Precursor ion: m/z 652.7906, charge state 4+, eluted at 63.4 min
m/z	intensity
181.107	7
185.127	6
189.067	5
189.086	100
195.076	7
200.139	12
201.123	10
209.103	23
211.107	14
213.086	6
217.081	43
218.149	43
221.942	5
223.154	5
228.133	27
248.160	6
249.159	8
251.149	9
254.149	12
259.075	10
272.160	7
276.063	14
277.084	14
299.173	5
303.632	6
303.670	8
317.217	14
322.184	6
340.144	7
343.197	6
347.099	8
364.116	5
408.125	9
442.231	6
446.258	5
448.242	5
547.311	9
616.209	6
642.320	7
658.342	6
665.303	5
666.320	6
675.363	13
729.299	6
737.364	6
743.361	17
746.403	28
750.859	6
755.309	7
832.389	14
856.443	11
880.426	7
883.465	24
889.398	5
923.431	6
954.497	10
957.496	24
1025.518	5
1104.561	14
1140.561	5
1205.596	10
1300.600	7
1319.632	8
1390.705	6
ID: SEM[Oxidation]EMAHLYSLC[Carbamidomethyl]DAAHAQTEVAK 75%; else SEMEM[Oxidation]AHLYSLC[Carbamidomethyl]DAAHAQTEVAK 20%
The peaks do not settle the modification site.
Species: Homo sapiens | Neutral mass: 2607.133 Da
What each peak is, taking the likeliest candidate:
181.107: int AH-CO
189.086: a2
200.139: y2-H2O
201.123: y2-NH3
209.103: int AH
217.081: b2
218.149: y2
223.154: int HL-CO
251.149: int HL
259.075: int EM[Oxidation]-H2O
276.063: int C[Carbamidomethyl]D
277.084: int EM[Oxidation]
317.217: y3
322.184: int AHL
340.144: int MAH
347.099: int C[Carbamidomethyl]DA
364.116: b3
408.125: int M[Oxidation]EM
442.231: y8++
446.258: y4
547.311: y5
658.342: y6-NH3
675.363: y6
746.403: y7
750.859: y14++
832.389: y15++
880.426: y16-NH3++
883.465: y8
954.497: y9
1140.561: y11
1300.600: y12

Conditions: The study's record names Caenorhabditis elegans and Homo sapiens. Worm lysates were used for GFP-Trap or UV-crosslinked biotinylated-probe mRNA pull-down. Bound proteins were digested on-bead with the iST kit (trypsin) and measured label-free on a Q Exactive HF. Peptides were produced with trypsin as the protease. How were the spectra acquired? On Q Exactive HF, using HCD.